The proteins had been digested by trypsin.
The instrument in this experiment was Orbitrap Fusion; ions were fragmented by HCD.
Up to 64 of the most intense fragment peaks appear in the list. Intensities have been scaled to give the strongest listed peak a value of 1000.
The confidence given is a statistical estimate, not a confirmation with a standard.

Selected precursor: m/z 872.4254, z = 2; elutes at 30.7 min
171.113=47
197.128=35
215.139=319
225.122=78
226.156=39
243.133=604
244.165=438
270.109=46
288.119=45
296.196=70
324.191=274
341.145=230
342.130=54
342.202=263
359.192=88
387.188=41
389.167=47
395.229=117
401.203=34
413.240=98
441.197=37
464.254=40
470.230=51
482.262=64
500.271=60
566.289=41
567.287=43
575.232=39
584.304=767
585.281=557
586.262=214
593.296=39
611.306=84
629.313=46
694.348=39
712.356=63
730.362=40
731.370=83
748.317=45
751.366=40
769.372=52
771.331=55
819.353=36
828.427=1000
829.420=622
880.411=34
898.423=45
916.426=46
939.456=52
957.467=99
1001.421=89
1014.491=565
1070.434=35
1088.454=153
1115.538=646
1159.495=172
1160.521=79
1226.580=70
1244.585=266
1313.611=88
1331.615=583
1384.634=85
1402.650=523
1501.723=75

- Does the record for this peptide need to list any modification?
  Yes, it bears deamidation on Q9.

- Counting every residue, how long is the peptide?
  Length: 16 residues.

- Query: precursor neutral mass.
  1742.836 Da; that is (m/z − 1.00728) times 2.

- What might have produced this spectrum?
    ELVASETGQ[+0.9840]PFPQDPK [99%]

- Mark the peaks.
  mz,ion
828.43,y7
584.30,y5
1115.54,y10
243.13,b2
1331.62,y12
1014.49,y9
1402.65,y13
244.17,y2
215.14,a2
324.19,b3-18
1244.59,y11
342.20,b3
341.15,internal PQD
395.23,b4-18
957.47,y8
413.24,b4
359.19,y3
1313.61,y12-18
1384.63,y13-18
611.31,b6-18
731.37,y6
225.12,b2-18
1501.72,y14
1226.58,y11-18
482.26,b5-18
712.36,b7-18
500.27,b5
939.46,y8-18
769.37,b8-18
470.23,y4-17
389.17,internal ASET
171.11,internal VA
270.11,internal ASE-18
916.43,b9
629.31,b6
288.12,internal ASE
898.42,b9-18
387.19,internal VASE
566.29,y5-18
751.37,y14(2+)
730.36,b7
226.16,y2-18

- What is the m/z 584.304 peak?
  The ion y5 gives the peak at m/z 584.304; it corresponds to the last 5 residues (PQDPK), charge 1+.

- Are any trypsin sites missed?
  Count: 0.